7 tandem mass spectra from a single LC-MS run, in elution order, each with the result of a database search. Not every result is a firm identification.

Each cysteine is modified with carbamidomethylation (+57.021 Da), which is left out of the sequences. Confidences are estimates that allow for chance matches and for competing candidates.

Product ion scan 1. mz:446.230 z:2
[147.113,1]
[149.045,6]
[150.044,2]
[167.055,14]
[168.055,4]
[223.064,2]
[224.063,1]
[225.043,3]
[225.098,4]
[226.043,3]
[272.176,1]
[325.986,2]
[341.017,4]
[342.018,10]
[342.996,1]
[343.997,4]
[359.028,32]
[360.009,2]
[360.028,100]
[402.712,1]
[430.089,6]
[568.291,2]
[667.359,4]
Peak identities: y4 = 568.29, y5 +V = 667.36, y6++ +H = 402.71, b2 +SH = 225.10
Match: SHVMVYR
Confidence in the match: 90%
Other candidates: none
Modifications: none | Bond coverage: 3 of 6 | Precursor neutral mass: 890.445 Da

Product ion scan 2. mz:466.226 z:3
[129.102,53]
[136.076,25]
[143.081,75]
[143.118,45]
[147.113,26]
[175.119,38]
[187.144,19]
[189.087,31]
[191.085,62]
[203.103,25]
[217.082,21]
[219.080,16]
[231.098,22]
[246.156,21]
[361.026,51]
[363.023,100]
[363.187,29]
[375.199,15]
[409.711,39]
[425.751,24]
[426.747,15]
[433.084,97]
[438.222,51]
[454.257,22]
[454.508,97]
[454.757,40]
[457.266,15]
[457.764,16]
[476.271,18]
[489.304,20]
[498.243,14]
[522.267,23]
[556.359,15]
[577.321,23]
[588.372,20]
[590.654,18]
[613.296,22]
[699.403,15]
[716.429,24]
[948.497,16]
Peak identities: y1 +K = 147.11, y3 +SE = 363.19, y4 +L = 476.27, y5 +T = 577.32, y7 +EK(+114.04) = 948.50, b2 +SM = 219.08, y1-H2O = 129.10, a2 = 191.09
Match: SMTEEK(+114.04)TLSEK
Confidence in the match: 90%
Other candidates: none
Modifications: a diglycine remnant of ubiquitin on K6 | Bond coverage: 6 of 10 | Precursor neutral mass: 1395.656 Da

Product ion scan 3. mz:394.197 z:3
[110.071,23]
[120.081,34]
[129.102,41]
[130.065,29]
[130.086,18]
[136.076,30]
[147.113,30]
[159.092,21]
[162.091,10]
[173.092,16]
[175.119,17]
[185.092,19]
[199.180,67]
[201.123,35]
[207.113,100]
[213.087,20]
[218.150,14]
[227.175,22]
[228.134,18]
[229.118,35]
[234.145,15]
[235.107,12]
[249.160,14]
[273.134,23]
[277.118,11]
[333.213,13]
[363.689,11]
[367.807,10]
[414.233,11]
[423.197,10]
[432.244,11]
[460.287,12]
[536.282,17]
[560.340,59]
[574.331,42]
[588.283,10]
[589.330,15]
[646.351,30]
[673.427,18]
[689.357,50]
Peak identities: y1 +K = 147.11, y2 +A = 218.15, y3 +K(+114.04) = 460.29, y4 +E = 589.33, y5 +G = 646.35, b2 +SF = 235.11, y1-H2O = 129.10, y1-NH3 = 130.09, y2-NH3 = 201.12, a2 = 207.11, immonium F = 120.08, immonium W = 159.09
Match: SFNWGEK(+114.04)AK
Confidence in the match: 99%
Other candidates: none
Modifications: a diglycine remnant of ubiquitin on K7 | Bond coverage: 6 of 8 | Precursor neutral mass: 1179.569 Da

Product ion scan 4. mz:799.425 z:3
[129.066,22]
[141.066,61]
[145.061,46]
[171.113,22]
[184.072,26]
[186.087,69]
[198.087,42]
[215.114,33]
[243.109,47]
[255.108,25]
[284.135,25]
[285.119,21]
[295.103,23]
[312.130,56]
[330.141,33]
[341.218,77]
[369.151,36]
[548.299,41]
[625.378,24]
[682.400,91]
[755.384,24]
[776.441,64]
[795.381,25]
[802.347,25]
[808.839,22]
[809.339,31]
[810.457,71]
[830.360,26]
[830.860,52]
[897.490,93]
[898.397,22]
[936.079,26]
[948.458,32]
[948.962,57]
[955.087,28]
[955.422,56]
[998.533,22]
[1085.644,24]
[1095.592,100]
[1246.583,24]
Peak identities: y8 = 776.44, y11 +PVL = 1085.64
Match: TDETPREPQEKPVLPAAAPPPR
Confidence in the match: 60%
Other candidates: something else 40%
Precursor neutral mass: 2395.253 Da

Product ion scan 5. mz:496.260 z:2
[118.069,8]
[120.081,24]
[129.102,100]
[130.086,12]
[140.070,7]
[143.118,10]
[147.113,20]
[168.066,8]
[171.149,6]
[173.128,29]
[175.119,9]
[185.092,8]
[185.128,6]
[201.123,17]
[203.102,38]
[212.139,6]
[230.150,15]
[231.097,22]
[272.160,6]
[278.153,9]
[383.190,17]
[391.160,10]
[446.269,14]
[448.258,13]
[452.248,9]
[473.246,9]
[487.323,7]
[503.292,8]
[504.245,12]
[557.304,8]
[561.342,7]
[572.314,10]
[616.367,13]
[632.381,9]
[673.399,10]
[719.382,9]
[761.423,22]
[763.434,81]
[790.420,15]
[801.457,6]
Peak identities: y1 +K = 147.11, y2 +M = 278.15, y4 +GL = 448.26, y5 +I = 561.34, y6 +A = 632.38, y7 +E = 761.42, b2 +TE = 231.10, y1-H2O = 129.10, y1-NH3 = 130.09, a2 = 203.10
Match: TEEAIGLMK
Confidence in the match: 99%
Other candidates: none
Modifications: none | Bond coverage: 6 of 8 | Precursor neutral mass: 990.505 Da

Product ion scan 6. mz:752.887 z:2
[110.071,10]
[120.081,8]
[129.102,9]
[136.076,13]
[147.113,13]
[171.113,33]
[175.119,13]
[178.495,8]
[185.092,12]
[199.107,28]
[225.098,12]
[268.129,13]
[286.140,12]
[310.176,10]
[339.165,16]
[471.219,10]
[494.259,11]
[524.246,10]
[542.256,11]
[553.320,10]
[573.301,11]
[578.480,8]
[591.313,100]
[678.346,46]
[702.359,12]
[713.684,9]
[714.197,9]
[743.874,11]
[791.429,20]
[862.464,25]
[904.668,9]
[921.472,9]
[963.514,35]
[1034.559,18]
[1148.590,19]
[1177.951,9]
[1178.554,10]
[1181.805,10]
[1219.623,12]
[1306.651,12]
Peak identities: y1 +K = 147.11, y2 +Y = 310.18, y4 +PS = 494.26, y5 +P = 591.31, y6 +S = 678.35, y7 +I = 791.43, y8 +A = 862.46, y9 +T = 963.51, y10 +A = 1034.56, y11 +N = 1148.59, y12 +A = 1219.62, y13 +S = 1306.65, y14++ +P = 702.36, b2 +TP = 199.11, b3 +S = 286.14, b5 +AN = 471.22, b6 +A = 542.26, y1-H2O = 129.10, y5-H2O = 573.30, b3-H2O = 268.13, b4-H2O = 339.17, b6-H2O = 524.25, a2 = 171.11, prec-H2O++ = 743.87, internal PS = 185.09, immonium Y = 136.08
Match: TPSANATAISPPSYK
Confidence in the match: 99%
Other candidates: none
Modifications: none | Bond coverage: 13 of 14 | Precursor neutral mass: 1503.759 Da

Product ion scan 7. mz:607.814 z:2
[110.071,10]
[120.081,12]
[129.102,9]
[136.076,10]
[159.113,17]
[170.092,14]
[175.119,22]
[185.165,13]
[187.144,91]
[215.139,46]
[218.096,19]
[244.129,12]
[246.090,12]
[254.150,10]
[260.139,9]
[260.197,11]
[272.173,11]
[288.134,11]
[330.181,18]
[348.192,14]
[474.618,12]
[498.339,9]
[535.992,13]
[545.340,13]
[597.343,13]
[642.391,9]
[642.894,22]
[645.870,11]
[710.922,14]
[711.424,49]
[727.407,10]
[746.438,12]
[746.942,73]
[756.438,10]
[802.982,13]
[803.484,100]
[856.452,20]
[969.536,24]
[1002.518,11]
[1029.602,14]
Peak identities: y1 +R = 175.12, y2 +P = 272.17, y4 +IL = 498.34, y6 +ND = 727.41, y7 +E = 856.45, y8 +L = 969.54, b2 +NM = 246.09, a2 = 218.10
Match: NMLENDILPR
Confidence in the match: 99%
Other candidates: none
Modifications: none | Bond coverage: 6 of 9 | Precursor neutral mass: 1213.613 Da

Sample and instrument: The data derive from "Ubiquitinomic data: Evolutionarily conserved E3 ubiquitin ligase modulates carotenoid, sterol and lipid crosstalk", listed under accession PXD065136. The sample comes from Phaffia rhodozyma. Recorded for this sample: strain: CBS 6938; material: cells; time: 12 h culture; extract: K-ε-GG ubiquitin remnant peptide enrichment. Proteolysis was carried out with trypsin. Mass spectrometer Q Exactive HF-X, fragmentation HCD.